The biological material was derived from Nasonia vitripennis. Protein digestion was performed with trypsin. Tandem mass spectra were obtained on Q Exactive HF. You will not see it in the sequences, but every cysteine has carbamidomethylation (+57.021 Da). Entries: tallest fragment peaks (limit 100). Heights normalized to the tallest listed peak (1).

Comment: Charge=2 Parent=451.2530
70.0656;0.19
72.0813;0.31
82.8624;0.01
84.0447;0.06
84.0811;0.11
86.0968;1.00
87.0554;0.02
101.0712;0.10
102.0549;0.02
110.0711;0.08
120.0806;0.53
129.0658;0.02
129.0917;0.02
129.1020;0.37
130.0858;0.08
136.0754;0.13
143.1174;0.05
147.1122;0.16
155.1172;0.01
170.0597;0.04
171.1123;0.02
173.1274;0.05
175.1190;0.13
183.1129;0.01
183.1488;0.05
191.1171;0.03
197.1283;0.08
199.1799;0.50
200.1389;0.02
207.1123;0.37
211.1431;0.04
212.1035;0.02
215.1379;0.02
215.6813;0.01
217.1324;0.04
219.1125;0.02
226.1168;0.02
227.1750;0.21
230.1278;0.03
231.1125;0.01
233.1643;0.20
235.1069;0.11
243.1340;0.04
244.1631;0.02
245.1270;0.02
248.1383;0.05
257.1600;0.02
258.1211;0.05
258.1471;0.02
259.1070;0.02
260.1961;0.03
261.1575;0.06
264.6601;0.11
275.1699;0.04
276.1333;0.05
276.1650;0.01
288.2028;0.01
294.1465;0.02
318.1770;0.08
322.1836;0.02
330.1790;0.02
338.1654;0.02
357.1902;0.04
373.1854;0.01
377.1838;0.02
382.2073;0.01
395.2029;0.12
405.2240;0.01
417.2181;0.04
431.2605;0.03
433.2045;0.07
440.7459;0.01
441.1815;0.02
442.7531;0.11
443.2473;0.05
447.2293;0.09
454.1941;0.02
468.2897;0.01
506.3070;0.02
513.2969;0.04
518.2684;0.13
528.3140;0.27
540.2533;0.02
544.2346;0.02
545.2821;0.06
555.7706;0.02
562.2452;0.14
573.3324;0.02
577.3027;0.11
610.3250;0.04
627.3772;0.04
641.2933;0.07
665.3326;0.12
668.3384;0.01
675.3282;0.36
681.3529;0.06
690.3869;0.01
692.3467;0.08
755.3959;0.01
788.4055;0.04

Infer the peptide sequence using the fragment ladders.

At charge 2+, a precursor m/z of 451.2530 gives a neutral mass of 900.491 Da.

y series | from C-terminus | start H2O + H+ (19.018):
y1 147.1122: +128.0944 = K
y2 261.1575: +114.0453 = N
y3 318.1770: +57.0195 = G
y4 433.2045: +115.0275 = D
y5 562.2452: +129.0407 = E
y6 675.3282: +113.0830 = L/I
y7 788.4055: +113.0773 = L/I
Taking the last y ion from MH+ leaves 113.09 = L/I

b series, reading in from the N-terminus, initial value a proton (1.007):
b2 227.1750: +226.1677 = perhaps L/I + L/I
b? 755.3959: +528.2209 = residues not identified by this step
Gap from the last b ion to MH+ - H2O: 128.09 = K

The matched sequence, LLIEDGNK, has a theoretical mass of 900.492 Da. Telling L from I takes more than these masses.

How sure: 99%
Labelled peaks:
84.04 → imm(E-H2O)
84.08 → imm(K-NH3)
86.10 → imm(L/I)
87.06 → imm(N)
102.05 → imm(E)
129.10 → y1-H2O
130.09 → y1-NH3
147.11 → y1
199.18 → a2
227.18 → b2
261.16 → y2
318.18 → y3
338.17 → y6^2
433.20 → y4
544.23 → y5-H2O
562.25 → y5
675.33 → y6
755.40 → b7
788.41 → y7